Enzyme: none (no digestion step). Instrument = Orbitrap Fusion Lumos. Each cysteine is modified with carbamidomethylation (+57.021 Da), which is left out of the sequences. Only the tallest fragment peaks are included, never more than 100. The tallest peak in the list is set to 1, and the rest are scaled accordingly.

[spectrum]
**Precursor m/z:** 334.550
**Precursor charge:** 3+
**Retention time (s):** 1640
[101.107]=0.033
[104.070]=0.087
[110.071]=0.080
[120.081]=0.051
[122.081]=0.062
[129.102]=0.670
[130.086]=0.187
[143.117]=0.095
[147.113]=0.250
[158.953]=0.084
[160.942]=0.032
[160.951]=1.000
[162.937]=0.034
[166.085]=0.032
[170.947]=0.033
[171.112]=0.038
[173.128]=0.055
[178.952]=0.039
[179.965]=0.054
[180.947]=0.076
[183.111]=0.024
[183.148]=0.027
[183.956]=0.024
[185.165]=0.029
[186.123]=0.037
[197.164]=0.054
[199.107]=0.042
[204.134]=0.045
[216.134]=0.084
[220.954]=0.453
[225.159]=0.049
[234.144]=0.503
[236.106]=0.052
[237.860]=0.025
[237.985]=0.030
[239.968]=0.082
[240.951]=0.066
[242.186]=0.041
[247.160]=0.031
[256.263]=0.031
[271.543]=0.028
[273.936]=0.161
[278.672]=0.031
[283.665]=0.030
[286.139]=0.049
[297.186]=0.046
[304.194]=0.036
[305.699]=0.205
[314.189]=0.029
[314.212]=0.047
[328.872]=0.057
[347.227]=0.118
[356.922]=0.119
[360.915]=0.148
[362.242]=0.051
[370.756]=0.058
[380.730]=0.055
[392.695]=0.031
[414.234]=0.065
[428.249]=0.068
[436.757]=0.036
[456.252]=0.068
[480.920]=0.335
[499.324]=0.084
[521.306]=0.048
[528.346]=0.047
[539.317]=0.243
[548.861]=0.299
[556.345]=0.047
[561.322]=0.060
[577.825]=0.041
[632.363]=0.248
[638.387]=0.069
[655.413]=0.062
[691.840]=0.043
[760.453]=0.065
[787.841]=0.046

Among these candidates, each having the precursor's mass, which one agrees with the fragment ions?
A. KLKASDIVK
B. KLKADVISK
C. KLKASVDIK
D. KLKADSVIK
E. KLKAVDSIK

KLKADVISK, option B. b and y ions matched to peaks: 7 for A, 11 for B, 8 for C, 8 for D and 8 for E.

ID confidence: 99%
Peaks accounted for:
- a1, 101.107
- y1-H2O, 129.102
- y1-NH3, 130.086
- y1, 147.113
- y2-H2O, 216.134
- b2-NH3, 225.159
- y2, 234.144
- b2, 242.186
- b5++, 278.672
- int ADV, 286.139
- p-NH3+++, 328.872
- y3, 347.227
- y7++, 380.730
- int KADV, 414.234
- int LKAD, 428.249
- a5, 528.346
- b5-NH3, 539.317
- b5, 556.345
- y5, 561.322
- y6, 632.363
- b6-NH3, 638.387
- b6, 655.413
- y7, 760.453